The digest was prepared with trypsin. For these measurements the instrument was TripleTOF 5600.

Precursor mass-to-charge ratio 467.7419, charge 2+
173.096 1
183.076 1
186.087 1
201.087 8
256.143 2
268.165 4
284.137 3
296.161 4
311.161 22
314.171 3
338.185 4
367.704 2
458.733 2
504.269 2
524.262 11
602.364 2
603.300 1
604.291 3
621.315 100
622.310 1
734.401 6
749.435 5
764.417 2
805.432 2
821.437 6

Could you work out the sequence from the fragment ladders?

The precursor appears at m/z 467.7419 with charge 2+; its neutral mass is 933.469 Da.

y ladder, starting at 19.018 for water plus a proton, read from the C-terminus:
y2 338.185: +319.167 = a gap, perhaps R + Y
y3 524.262: +186.077 = W
y4 621.315: +97.053 = P
y5 734.401: +113.086 = L/I
y6 805.432: +71.031 = A
From the last y ion to the intact peptide (MH+): 129.04 = E

b-ion series, N-terminus onward, starting at 1.007 (a proton):
b2 201.087: +200.080 = a gap, perhaps A + E
b3 314.171: +113.084 = L/I

Sequence with mass gaps: EALPW<gap 319.167>. Leu and Ile weigh the same, so both are written L.

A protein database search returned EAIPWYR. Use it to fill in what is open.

Gap 319.167 -> YR (319.164)
Its calculated mass is 933.471 Da, and the precursor gives 933.469.

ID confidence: almost certain, 99%
Fragment annotation:
- y4, 621.315
- y4²⁺, 311.161
- y3, 524.262
- b2, 201.087
- y5, 734.401
- b3-H2O, 296.161
- y2, 338.185
- y4-NH3, 604.291
- b3, 314.171
- prec-H2O²⁺, 458.733
- y5²⁺, 367.704
- y6, 805.432
- b2-H2O, 183.076
- y4-H2O, 603.300